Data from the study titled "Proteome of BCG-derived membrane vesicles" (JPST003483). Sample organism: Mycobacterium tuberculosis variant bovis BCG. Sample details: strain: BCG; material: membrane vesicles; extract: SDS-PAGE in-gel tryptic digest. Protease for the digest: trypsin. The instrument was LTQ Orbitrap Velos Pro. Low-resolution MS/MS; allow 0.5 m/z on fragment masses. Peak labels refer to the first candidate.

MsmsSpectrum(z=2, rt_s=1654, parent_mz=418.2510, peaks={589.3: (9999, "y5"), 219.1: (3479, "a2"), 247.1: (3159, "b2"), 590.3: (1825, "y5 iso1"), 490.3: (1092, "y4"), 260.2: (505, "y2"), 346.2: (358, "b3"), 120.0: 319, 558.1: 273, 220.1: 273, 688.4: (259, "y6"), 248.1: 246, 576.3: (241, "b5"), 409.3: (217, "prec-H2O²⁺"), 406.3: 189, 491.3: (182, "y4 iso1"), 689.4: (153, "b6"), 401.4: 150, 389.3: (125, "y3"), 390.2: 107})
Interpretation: FVVTEIK
Match confidence: very strong
Mods: none; Formula: C40H66N8O11; Monoisotopic mass: 834.4851 Da; Precursor mass error: +2.8 ppm; Explained intensity: 93%; Protein: Uncharacterized protein Rv1424c (Rv1424c, P9WLX7); Position in protein: 208-214; Protein's organism: Mycobacterium tuberculosis; Residues the ladder does not order: none